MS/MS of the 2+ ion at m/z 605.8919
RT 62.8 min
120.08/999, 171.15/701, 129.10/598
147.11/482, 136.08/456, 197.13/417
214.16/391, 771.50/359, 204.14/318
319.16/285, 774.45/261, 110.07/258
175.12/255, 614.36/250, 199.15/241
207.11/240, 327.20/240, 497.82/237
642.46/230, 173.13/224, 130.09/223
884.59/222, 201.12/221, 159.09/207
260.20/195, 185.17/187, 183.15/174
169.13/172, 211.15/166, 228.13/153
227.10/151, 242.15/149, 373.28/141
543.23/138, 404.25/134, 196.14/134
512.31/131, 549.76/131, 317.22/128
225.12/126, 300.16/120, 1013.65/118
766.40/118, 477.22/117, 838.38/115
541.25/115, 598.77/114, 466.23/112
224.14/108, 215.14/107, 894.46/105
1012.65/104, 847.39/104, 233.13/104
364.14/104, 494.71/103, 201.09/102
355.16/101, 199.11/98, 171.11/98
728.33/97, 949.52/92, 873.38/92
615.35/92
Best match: VVQIEGLVILK
Estimated confidence: secure, 99%
Chemical formula: C57H103N13O15
Explained intensity: 32%
Matched peaks:
120.08/999 = n/a, 171.15/701 = a(2), 129.10/598 = y(1)-H2O
147.11/482 = y(1), 136.08/456 = n/a, 197.13/417 = n/a
214.16/391 = n/a, 771.50/359 = y(7), 204.14/318 = n/a
319.16/285 = n/a, 774.45/261 = n/a, 110.07/258 = n/a
175.12/255 = n/a, 614.36/250 = n/a, 199.15/241 = b(2)
207.11/240 = n/a, 327.20/240 = b(3), 497.82/237 = y(9)-H2O++
642.46/230 = y(6), 173.13/224 = n/a, 130.09/223 = y(1)-NH3
884.59/222 = y(8), 201.12/221 = n/a, 159.09/207 = n/a
260.20/195 = y(2), 185.17/187 = n/a, 183.15/174 = n/a
169.13/172 = n/a, 211.15/166 = n/a, 228.13/153 = n/a
227.10/151 = n/a, 242.15/149 = n/a, 373.28/141 = y(3)
543.23/138 = n/a, 404.25/134 = n/a, 196.14/134 = n/a
512.31/131 = n/a, 549.76/131 = n/a, 317.22/128 = n/a
225.12/126 = n/a, 300.16/120 = internal-IEG, 1013.65/118 = y(9) M+1
766.40/118 = n/a, 477.22/117 = n/a, 838.38/115 = n/a
541.25/115 = n/a, 598.77/114 = n/a, 466.23/112 = n/a
224.14/108 = n/a, 215.14/107 = n/a, 894.46/105 = n/a
1012.65/104 = y(9), 847.39/104 = n/a, 233.13/104 = n/a
364.14/104 = n/a, 494.71/103 = n/a, 201.09/102 = n/a
355.16/101 = n/a, 199.11/98 = n/a, 171.11/98 = n/a
728.33/97 = n/a, 949.52/92 = n/a, 873.38/92 = n/a
615.35/92 = n/a

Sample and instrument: The enzyme used for digestion was trypsin. Dissociation method: HCD.